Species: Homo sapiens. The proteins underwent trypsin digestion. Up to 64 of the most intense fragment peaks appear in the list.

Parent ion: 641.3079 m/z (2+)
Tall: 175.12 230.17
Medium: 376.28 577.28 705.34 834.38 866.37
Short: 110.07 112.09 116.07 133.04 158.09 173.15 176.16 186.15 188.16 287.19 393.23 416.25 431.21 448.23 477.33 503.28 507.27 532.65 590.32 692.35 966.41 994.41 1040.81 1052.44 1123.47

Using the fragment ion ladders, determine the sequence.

At charge 2+, a precursor m/z of 641.3079 gives a neutral mass of 1280.601 Da.

y ladder from the C-terminus, baseline water + proton = 19.018:
y1 175.12: +156.10 = R
y3 448.23: +273.11 = possibly C(+57.02) + L/I, or S + W
y4 577.28: +129.05 = E
y ion 866.37: +289.09 = possibly C(+57.02) + E
MH+ exceeds the last y ion by 415.24, corresponding to W with the terminal +229.16

b fragments, read from the N-terminus, starting with one proton (1.007):
b1 416.25: +415.24 = W with the terminal +229.16
b2 503.28: +87.03 = S
b3 590.32: +87.04 = S
b4 705.34: +115.02 = D
b5 834.38: +129.04 = E
b6 994.41: +160.03 = C(+57.02)
Subtracting water and the last b ion from MH+: 269.19 = possibly L/I + R

Joining the ladders at b 994.41 and y 175.12: 113.09 = L/I

(+229.16)-WSSDEC(+57.02)LR is the matched peptide, and its calculated mass is 1280.602 Da. The mass differences alone cannot distinguish L from I.

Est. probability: 99%
Labelled peaks:
230.17: cleaved tag
175.12: y1
577.28: y4
705.34: b4
834.38: b5
866.37: y7
448.23: y3
416.25: b1
431.21: y3-NH3
158.09: y1-NH3
994.41: b6
966.41: a6
112.09: imm R-NH3
133.04: imm C(cam)
503.28: b2
590.32: b3